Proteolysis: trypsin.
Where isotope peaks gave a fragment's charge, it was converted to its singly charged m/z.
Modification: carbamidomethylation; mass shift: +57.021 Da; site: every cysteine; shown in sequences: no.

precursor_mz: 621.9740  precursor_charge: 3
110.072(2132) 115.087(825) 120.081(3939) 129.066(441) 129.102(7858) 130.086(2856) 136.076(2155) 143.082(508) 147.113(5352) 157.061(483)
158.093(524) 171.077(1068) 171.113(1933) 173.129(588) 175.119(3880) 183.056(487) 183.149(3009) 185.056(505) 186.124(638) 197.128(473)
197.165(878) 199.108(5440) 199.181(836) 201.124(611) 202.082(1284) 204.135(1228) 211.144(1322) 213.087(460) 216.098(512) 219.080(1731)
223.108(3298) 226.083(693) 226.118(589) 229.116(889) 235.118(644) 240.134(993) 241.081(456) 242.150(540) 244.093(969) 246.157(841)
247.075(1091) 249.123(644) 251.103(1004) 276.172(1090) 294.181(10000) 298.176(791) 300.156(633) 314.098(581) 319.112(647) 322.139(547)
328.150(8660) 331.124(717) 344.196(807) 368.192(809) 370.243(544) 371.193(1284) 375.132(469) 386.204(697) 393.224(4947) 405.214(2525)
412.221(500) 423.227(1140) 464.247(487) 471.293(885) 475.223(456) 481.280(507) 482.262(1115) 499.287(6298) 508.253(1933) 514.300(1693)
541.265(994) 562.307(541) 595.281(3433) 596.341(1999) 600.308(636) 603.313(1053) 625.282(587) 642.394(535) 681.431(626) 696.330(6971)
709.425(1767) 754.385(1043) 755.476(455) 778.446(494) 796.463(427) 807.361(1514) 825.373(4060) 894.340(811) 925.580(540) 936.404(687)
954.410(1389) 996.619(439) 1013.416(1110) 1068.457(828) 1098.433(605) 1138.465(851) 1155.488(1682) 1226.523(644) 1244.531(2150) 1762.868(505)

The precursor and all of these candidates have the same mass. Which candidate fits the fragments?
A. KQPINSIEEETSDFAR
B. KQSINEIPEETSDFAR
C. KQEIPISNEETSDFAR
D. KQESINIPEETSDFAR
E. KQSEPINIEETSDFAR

C, sequence KQEIPISNEETSDFAR. Matched fragment ions of the b and y series: 8 for A, 9 for B, 15 for C, 9 for D and 9 for E.

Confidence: near certain
Explained peaks: 120.081 b2-H2O++; 158.093 y1-NH3; 175.119 y1; 240.134 b2-NH3; 246.157 y2; 298.176 internal-PIS; 331.124 internal-SNE; 368.192 b3-H2O; 371.193 internal-QEI; 386.204 b3; 393.224 y3; 412.221 internal-PISN; 471.293 a4; 481.280 b4-H2O; 482.262 b4-NH3; 499.287 b4; 508.253 y4; 541.265 internal-PISNE; 595.281 y5; 596.341 b5; 681.431 a6; 696.330 y6; 709.425 b6; 778.446 b7-H2O; 796.463 b7; 807.361 y7-H2O; 825.373 y7; 936.404 y8-H2O; 954.410 y8; 1068.457 y9; 1138.465 y10-NH3; 1155.488 y10